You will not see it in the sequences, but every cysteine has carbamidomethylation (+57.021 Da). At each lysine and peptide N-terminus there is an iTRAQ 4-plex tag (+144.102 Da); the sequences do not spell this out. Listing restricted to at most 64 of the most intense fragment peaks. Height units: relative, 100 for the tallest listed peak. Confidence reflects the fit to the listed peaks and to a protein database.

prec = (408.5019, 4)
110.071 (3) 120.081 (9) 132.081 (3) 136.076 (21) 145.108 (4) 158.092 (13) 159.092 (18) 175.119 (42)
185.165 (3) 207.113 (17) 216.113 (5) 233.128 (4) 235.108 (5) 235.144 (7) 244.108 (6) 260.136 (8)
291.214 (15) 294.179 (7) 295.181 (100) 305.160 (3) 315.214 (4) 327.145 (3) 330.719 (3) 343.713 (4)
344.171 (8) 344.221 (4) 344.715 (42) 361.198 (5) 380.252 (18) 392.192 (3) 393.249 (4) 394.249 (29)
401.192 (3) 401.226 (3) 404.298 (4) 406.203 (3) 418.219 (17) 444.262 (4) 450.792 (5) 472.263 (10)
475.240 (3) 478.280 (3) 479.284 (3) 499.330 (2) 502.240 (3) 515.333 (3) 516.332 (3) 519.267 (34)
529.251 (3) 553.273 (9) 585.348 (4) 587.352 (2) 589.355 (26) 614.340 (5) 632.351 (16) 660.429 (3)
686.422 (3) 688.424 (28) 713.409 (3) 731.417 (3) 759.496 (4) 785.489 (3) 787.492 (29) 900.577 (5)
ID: KGDVVIVLTGWR
Estimated confidence: 99%
Alternative assignments: none
Formula: C70[13C]6H127N19[15N]2O18 | Mass error: -1.5 ppm | Matched intensity: 70% | Cleavages seen: 9 of 11 | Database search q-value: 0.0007 | Precursor neutral mass: 1629.978 Da
Assignments: 145.108 intact tag, 158.092 y1-NH3, 159.092 Imm-W, 175.119 y1, 216.113 GW-CO internal, 244.108 GW internal, 260.136 y4++, 295.181 b3++, 344.171 y2-NH3, 344.715 b4++, 361.198 y2, 394.249 b5++, 401.192 y3-NH3, 418.219 y3, 450.792 b6++, 502.240 y4-NH3, 519.267 y4, 589.355 b3, 614.340 y5-H2O, 632.351 y5, 660.429 a4, 688.424 b4, 713.409 y6-H2O, 731.417 y6, 759.496 a5, 787.492 b5, 900.577 b6

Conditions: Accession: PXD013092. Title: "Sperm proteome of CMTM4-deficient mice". The sample under study is from Mus musculus. Sample details: material: sperm; itraq mix: Cmtm4 knockout and wild type. Protease: trypsin. Spectra were acquired on Q Exactive.